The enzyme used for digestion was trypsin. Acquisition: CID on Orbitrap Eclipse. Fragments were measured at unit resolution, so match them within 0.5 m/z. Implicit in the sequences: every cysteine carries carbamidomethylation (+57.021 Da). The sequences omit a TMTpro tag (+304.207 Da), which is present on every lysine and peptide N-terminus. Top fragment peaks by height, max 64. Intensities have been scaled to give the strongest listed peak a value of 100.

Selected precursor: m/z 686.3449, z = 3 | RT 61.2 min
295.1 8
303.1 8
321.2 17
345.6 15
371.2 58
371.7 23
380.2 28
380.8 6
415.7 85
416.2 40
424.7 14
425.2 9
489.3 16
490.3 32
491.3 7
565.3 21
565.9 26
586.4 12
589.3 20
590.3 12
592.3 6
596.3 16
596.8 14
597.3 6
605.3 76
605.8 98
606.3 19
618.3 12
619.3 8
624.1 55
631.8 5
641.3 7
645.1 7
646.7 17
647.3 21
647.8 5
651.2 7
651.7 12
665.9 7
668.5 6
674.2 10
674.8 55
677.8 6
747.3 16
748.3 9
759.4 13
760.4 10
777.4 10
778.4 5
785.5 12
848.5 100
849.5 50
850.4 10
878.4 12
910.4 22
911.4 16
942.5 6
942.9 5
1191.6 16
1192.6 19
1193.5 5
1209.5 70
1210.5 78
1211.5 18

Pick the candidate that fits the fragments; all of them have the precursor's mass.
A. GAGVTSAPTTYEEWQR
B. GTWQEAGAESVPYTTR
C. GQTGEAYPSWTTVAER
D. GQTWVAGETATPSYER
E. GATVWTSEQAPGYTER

A, peptide GAGVTSAPTTYEEWQR.

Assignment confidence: 0.99
Peaks accounted for:
303.1,y2
489.3,y3
618.3,y4
747.3,y5
910.4,y6
1209.5,y9
605.3,y9++
641.3,y10++
490.3,b3
589.3,b4
777.4,b6
878.4,b14++
942.5,b15++
596.3,y9-H2O++
631.8,y10-H2O++
759.4,b6-H2O
565.3,b10-H2O++
848.5,b7 or y15++
491.3,b3 isotope
748.3,y5 isotope
778.4,b6 isotope
911.4,y6 isotope